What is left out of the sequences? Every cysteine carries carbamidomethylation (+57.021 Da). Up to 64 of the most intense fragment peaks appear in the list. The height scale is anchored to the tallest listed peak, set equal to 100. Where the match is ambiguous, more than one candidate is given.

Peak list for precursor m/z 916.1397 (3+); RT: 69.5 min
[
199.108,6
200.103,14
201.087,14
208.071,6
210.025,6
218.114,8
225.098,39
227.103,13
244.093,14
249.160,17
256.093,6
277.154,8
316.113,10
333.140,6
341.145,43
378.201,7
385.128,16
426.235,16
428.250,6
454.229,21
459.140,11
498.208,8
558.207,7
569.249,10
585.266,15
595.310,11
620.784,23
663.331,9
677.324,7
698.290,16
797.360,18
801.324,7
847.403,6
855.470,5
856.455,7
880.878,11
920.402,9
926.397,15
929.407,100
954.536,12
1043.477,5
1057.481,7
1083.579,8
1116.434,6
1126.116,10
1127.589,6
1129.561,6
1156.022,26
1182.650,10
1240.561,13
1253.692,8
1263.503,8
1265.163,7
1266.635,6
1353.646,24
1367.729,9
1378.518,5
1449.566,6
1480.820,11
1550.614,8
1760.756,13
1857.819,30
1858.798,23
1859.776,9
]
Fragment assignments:
m/z 218.114: y2
m/z 333.140: y3
m/z 277.154: b2
m/z 378.201: b3
m/z 855.470: b7
m/z 954.536: b8
m/z 1083.579: b9
m/z 1182.650: b10
m/z 1253.692: b11
m/z 1367.729: b12
m/z 1480.820: b13
m/z 1126.116: b20++
m/z 1265.163: b22++
m/z 200.103: y2-H2O
m/z 201.087: y2-NH3
m/z 316.113: y3-NH3
m/z 249.160: a2
Top hit: LYTLVQHVEVANIKGLQTENYDQA, 99%
Molecular formula: C122H192N32O40 | Monoisotopic mass: 2745.3974 Da | Matched intensity: 19% | Backbone bonds with an ion: 12 of 23 | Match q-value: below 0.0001 | From protein: 60S ribosomal protein L31 (Esi_0141_0063, D8LF70) | Precursor neutral mass: 2745.397 Da

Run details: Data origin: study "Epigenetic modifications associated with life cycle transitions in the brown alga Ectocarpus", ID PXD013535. The sample was taken from Ectocarpus siliculosus. The digestion used trypsin. The mass spectrometer used was Q Exactive HF-X, with HCD as the fragmentation method.